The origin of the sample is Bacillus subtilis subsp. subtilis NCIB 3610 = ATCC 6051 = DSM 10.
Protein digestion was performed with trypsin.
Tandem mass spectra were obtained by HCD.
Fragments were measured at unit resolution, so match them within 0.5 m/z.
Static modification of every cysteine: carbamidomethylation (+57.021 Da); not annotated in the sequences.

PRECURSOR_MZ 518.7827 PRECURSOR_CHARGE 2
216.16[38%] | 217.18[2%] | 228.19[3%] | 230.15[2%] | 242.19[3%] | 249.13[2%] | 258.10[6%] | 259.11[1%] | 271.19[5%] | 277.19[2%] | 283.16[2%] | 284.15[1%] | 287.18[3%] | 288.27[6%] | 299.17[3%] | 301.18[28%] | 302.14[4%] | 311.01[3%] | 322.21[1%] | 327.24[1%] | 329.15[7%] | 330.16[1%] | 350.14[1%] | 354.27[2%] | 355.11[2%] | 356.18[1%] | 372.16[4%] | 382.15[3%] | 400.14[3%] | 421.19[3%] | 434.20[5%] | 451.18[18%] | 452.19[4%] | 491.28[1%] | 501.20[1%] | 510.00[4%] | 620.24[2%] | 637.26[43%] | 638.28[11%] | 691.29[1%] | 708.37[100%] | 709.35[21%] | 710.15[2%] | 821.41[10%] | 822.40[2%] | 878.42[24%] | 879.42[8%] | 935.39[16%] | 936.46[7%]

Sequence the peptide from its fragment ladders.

Since the precursor at m/z 518.7827 has charge 2+, its neutral mass is 1035.551 Da.

The y series goes from the C-terminus, and its starting value is water plus a proton (19.018):
y2 288.27: +269.25 = a mass that would fit L/I + R
y3 451.18: +162.91 = Y
y4 637.26: +186.08 = W
y5 708.37: +71.11 = A
y6 821.41: +113.04 = L/I
y7 878.42: +57.01 = G
y8 935.39: +56.97 = G
Between the last y ion and the whole peptide (MH+): 101.17 = T

b ladder (N-terminus first), start = proton (1.007):
b? 216.16: +215.15 = a mass that would fit K/Q + S, or N + T
b? 329.15: +112.99 = L/I
b? 400.14: +70.99 = A

These singly charged ions give only part of the sequence: TGGLAWY[269.25]. L is written for L/I.

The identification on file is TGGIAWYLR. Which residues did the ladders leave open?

Gap 269.25 -> LR (269.185)
Peptide mass: 1035.550 Da (calculated).

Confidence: 99%
Matched peaks:
288.27  y2
451.18  y3
637.26  y4
708.37  y5
821.41  y6
878.42  y7
935.39  y8
216.16  b3
329.15  b4
400.14  b5
271.19  y2-NH3
434.20  y3-NH3
620.24  y4-NH3
382.15  b5-H2O
301.18  a4
372.16  a5
452.19  y3 M+1
638.28  y4 M+1
709.35  y5 M+1
822.40  y6 M+1
879.42  y7 M+1
936.46  y8 M+1